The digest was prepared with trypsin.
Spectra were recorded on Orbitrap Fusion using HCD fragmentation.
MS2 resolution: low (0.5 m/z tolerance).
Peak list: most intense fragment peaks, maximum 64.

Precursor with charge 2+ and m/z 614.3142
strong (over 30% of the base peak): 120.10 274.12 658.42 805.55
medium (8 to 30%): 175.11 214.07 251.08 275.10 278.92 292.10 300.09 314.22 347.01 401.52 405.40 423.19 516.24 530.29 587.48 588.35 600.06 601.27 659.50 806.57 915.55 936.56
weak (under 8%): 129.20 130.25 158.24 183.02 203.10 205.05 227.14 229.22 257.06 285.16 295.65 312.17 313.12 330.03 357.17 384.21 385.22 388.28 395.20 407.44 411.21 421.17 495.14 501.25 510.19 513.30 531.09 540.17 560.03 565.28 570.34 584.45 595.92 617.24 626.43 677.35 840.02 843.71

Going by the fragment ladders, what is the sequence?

The precursor is at m/z 614.3142, its charge is 2+, and its neutral mass is 1226.614 Da.

y ions: C-terminus first, starting mass water plus a proton (19.018):
y1 175.11: +156.09 = R
y3 401.52: +226.41 = a gap that could be E + P, or L/I + L/I
y4 516.24: +114.72 = D
y5 587.48: +71.24 = A
y6 658.42: +70.94 = A
y7 805.55: +147.13 = F
y8 936.56: +131.01 = M
From the last y ion to the intact peptide (MH+): 291.06 = a gap that could be C(+57.02) + M, or K/Q + Y

b ions, from the N-terminus, starting at a proton (1.007):
b 292.10: +291.09 = a gap that could be C(+57.02) + M, or K/Q + Y
b 423.19: +131.09 = M

What the steps support is {291.09}MFAAD{226.41}R; they leave the rest open.

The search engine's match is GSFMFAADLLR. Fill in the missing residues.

GSF weighs 291.122, for the gap of 291.09.
LL weighs 226.168, for the gap of 226.41.
Whole peptide: calculated 1226.612 Da, measured 1226.614.

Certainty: very high
Assigned peaks: 175.11 y1, 401.52 y3, 516.24 y4, 587.48 y5, 658.42 y6, 805.55 y7, 936.56 y8, 292.10 b3, 423.19 b4, 384.21 y3-NH3, 274.12 b3-H2O, 395.20 a4, 120.10 Imm-F, 588.35 y5 13C, 659.50 y6 13C, 806.57 y7 13C